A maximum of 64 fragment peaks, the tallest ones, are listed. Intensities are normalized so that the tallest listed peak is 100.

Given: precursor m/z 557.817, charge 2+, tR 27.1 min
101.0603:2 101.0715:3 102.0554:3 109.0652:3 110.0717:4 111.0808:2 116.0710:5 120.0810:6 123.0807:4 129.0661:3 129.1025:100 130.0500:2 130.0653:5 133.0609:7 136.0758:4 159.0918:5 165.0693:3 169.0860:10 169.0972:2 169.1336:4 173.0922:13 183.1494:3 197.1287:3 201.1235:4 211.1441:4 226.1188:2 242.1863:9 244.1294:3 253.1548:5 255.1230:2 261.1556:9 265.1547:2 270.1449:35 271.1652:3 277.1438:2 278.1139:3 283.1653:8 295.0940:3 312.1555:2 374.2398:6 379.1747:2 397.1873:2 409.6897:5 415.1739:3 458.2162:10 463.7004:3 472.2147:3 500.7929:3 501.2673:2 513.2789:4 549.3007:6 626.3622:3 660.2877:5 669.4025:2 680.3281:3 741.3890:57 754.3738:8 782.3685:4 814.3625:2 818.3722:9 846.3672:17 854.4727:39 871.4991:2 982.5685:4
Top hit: GAIRDIDLKN
Reliability: almost certain, 99%
PTMs: none
Backbone bonds with an ion: 6 of 9
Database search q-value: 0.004
Taxon: Mus musculus
Precursor neutral mass: 1113.619 Da
Residues whose order the peaks leave open: G1-A2, I3-D5
What each peak is: 133.06 is y1 +N; 261.16 is y2 +K; 374.24 is y3 +L; 129.07 is b2 +GA; 513.28 is b5 +IRD; 626.36 is b6 +I; 741.39 is b7 +D; 854.47 is b8 +L; 982.57 is b9 +K; 244.13 is y2-NH3; 101.07 is a2; 549.30 is p-NH3²⁺

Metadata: The material is from Mus musculus. Sample details: material: brain; strain: C57BL/KS; genotype: Lepr db/+; health: lean control; time: age 15 weeks. The peptides under study were measured in the absence of a protease digestion step. The data were collected using HCD fragmentation.